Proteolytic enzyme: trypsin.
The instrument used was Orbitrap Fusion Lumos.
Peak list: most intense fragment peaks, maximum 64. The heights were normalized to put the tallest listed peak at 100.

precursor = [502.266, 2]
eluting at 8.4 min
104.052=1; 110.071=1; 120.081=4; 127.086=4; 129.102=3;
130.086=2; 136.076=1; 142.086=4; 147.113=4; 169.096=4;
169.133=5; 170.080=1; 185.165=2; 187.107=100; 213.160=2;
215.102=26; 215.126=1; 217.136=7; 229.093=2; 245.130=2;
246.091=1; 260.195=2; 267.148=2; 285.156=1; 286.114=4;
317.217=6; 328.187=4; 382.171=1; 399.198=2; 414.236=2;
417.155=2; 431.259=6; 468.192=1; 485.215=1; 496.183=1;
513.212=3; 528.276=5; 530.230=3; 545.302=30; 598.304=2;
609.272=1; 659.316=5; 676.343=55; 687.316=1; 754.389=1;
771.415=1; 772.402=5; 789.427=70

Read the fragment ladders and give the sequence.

The neutral mass calculated from the precursor m/z 502.266 and charge 2+ is 1002.517 Da.

y ladder as read from the C-terminus, with water plus a proton (19.018) as the base:
y1 147.113: +128.095 = K
y2 260.195: +113.082 = L/I
y3 317.217: +57.022 = G
y4 431.259: +114.042 = N
y5 545.302: +114.043 = N
y6 676.343: +131.041 = M
y7 789.427: +113.084 = L/I
The gap from the last y ion to the whole peptide (MH+) is 214.10, which corresponds to a gap that fits D + V (order open)

b ladder, read from the N-terminal end, beginning with a proton (1.007):
b2 215.102: +214.095 = a gap that fits D + V (order open)
b3 328.187: +113.085 = L/I
b? 687.316: +359.129 = an open gap
Spacing between the final b ion and MH+ minus water: 298.20 = an open gap

Together the steps give {214.095}LMNNGLK, with each open stretch written as its mass. I and L are not distinguished.

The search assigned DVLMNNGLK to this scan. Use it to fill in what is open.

- DV: calculated 214.095, observed 214.095
Whole peptide: calculated 1002.517 Da, measured 1002.517.

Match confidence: confident, 99%
What each peak is:
mz,ion
187.11,a2
789.43,y7
676.34,y6
545.30,y5
215.10,b2
217.14,int. LM-CO
431.26,y4
317.22,y3
528.28,y5-NH3
659.32,y6-NH3
772.40,y7-NH3
147.11,y1
286.11,int. NNG
328.19,b3
129.10,y1-H2O
185.17,int. VL-CO
213.16,int. VL
229.09,int. NN
399.20,int. NNGL
414.24,y4-NH3
417.16,int. MNNG
130.09,y1-NH3
260.20,y2
245.13,int. LM
104.05,immonium M
285.16,int. NGL
246.09,int. MN
687.32,b6